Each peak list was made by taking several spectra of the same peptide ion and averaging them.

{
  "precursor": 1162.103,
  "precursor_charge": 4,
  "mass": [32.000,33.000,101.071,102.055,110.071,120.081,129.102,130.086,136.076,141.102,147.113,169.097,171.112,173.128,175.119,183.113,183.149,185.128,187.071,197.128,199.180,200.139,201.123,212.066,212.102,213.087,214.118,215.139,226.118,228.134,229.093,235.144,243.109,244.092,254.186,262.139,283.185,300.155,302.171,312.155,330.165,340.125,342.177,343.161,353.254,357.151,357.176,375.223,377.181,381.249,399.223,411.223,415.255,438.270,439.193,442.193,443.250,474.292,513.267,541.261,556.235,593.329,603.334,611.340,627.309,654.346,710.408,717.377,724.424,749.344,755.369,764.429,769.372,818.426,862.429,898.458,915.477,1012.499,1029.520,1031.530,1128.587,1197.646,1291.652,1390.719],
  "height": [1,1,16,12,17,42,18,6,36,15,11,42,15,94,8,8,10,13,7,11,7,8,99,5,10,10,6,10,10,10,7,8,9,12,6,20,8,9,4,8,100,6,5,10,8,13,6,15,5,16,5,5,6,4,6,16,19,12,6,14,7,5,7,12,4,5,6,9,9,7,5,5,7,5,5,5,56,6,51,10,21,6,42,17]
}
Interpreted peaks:
mz,ion
147.113,y1 +K
262.139,y2 +D
375.223,y3 +I
474.292,y4 +V
603.334,y5 +E
302.171,y5++
717.377,y6 +N
818.426,y7 +T
915.477,y8 +P
1029.520,y9 +N
1128.587,y10 +V
1291.652,y11 +Y
1390.719,y12 +V
201.123,b2 +SL
330.165,b3 +E
443.250,b4 +L
611.340,b6 +PA
724.424,b7 +I
129.102,y1-H2O
130.086,y1-NH3
898.458,y8-NH3
1012.499,y9-NH3
183.113,b2-H2O
312.155,b3-H2O
593.329,b6-H2O
173.128,a2
415.255,a4
141.102,int PA-CO
169.097,int PA
171.112,int AV
185.128,int AI
187.071,int DA
200.139,int QV-CO
212.102,int NP
214.118,int VN
228.134,int QV
229.093,int NN
243.109,int NQ
244.092,int NE
300.155,int LDA
342.177,int NQV
343.161,int NEV
357.151,int NNQ
377.181,int YVN
381.249,int PAIV
399.223,int LDAV
411.223,int ELPA
438.270,int PAIVG
442.193,int PTNE
541.261,int PTNEV
654.346,int PTNEVI
101.071,imm Q
102.055,imm E
136.076,imm Y
Top hit: SLELPAIVGTGSVTSQVKNDDYLILDAVNNQVYVNPTNEVIDK
Match probability: 90%
Chemical formula: C204H330N52O71
Protein: Phosphoenolpyruvate-protein phosphotransferase (ptsI, P08839)
Location: 196-238

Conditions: Species: Escherichia coli. Frag. method: HCD.